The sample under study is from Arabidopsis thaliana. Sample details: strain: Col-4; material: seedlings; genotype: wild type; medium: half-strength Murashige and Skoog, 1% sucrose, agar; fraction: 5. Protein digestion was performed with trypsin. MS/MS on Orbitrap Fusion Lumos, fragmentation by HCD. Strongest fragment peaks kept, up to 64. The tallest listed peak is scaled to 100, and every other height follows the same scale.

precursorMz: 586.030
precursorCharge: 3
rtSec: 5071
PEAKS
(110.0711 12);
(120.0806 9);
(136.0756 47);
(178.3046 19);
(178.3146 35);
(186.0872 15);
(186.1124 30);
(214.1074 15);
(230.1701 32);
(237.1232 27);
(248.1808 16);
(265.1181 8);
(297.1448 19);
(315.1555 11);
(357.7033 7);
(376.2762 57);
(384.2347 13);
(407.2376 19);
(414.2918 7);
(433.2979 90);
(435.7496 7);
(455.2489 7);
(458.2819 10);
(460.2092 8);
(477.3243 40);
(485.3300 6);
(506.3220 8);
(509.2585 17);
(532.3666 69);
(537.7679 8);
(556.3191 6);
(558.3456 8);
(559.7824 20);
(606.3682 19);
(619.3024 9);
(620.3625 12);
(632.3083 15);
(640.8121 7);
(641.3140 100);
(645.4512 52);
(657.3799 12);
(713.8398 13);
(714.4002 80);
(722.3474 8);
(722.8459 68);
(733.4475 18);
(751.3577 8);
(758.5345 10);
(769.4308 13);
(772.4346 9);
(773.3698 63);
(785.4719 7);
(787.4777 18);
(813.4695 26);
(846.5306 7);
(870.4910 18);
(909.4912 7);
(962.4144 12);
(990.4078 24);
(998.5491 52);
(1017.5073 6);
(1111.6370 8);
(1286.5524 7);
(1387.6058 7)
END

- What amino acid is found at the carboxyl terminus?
  Lysine, written K.

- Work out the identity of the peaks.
  376.2762,y1
433.2979,y2
532.3666,y3
645.4512,y4
758.5345,y5
414.2918,b2
485.3300,b3
657.3799,b5
714.4002,b6
813.4695,b7
870.4910,b8
998.5491,b9
1111.6370,b10
785.4719,a7
230.1701,cleaved tag

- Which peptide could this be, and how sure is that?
  [+229.1629]-IAAGN[+0.9840]GVGQILVGK[+229.1629]
Estimated confidence: 0.98

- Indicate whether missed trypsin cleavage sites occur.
  Missed sites: 0.